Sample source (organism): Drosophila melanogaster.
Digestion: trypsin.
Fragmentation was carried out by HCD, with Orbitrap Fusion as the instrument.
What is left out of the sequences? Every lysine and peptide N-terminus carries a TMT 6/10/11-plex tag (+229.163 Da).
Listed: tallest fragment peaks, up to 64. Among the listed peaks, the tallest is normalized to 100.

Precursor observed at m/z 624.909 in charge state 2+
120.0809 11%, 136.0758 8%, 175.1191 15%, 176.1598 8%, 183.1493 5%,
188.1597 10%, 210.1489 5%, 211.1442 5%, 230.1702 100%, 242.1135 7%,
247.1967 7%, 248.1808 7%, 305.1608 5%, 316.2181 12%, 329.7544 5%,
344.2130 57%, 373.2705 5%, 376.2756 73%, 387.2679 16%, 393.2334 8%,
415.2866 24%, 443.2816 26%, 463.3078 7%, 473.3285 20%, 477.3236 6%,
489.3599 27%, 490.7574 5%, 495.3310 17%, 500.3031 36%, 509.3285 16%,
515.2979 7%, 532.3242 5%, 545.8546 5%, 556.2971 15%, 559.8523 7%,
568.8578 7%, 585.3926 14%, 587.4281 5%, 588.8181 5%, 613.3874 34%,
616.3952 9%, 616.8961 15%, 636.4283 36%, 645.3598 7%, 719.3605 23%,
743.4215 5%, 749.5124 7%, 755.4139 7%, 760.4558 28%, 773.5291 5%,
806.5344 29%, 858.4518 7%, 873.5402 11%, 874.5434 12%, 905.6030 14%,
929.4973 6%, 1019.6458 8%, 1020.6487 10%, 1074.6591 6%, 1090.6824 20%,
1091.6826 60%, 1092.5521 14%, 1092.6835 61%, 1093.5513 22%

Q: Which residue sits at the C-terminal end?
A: Lysine (K)

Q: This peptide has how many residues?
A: Number of residues: 7.

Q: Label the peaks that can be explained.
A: F immonium = 120.0809; tag ion = 230.1702; a1+ = 316.2181; b1+ = 344.2130; y1+ = 376.2756; a2+ = 415.2866; b2+ = 443.2816; y2+ = 489.3599; b3+ = 500.3031; a4+ = 585.3926; b4+ = 613.3874; precursor-NH3++ = 616.3952; y3+ = 636.4283; y4+ = 749.5124; b5+ = 760.4558; y5+ = 806.5344; b6+ = 873.5402; b6+ 13C = 874.5434; y6+ = 905.6030

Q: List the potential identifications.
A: NVGIFIK (0.99)
Probable second peptide in the scan: YYYPLFR, charge 2, m/z 625.84; its peaks: y1+ = 175.1191; y4+ = 532.3242; b2+ = 556.2971; b3+ = 719.3605; y6+ = 858.4518; b5+ = 929.4973